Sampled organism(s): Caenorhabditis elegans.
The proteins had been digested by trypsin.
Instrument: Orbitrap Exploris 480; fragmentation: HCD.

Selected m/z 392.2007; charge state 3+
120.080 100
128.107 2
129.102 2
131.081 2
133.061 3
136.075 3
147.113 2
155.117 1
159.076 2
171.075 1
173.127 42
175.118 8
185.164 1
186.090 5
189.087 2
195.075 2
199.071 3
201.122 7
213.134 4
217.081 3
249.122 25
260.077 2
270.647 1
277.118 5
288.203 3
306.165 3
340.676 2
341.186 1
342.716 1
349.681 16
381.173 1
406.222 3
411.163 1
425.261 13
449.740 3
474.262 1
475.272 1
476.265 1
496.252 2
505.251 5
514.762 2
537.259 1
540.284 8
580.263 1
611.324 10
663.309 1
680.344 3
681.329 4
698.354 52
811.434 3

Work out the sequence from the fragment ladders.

The precursor's neutral mass is 1173.580 Da, given m/z 392.2007 and charge 3+.

The y series is read from the C-terminus and starts from water plus a proton (19.018):
y1 175.118: +156.100 = R
y2 288.203: +113.085 = L/I
y3 425.261: +137.058 = H
y4 540.284: +115.023 = D
y5 611.324: +71.040 = A
y6 698.354: +87.030 = S
y7 811.434: +113.080 = L/I
Subtracting the last y ion from MH+: 363.15 = residues not identified by this step

From these steps alone: <gap 363.15>LSADHLR. L = Leu or Ile.

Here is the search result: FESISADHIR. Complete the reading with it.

The gap of 363.15 is FES, calculated 363.143.
Peptide mass: 1173.578 Da (calculated).

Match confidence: confident
Explained peaks: immonium F at 120.080; int SA-CO at 131.081; int SA at 159.076; int SI-CO at 173.127; y1 at 175.118; int ES-CO at 189.087; int ES-H2O at 199.071; int SI at 201.122; y3²⁺ at 213.134; int ES at 217.081; a2 at 249.122; y4²⁺ at 270.647; b2 at 277.118; y2 at 288.203; y5²⁺ at 306.165; y6-H2O²⁺ at 340.676; y6²⁺ at 349.681; y7²⁺ at 406.222; int SADH at 411.163; y3 at 425.261; y8²⁺ at 449.740; y9-H2O²⁺ at 505.251; y4 at 540.284; y5 at 611.324; y6-H2O at 680.344; y6-NH3 at 681.329; y6 at 698.354; y7 at 811.434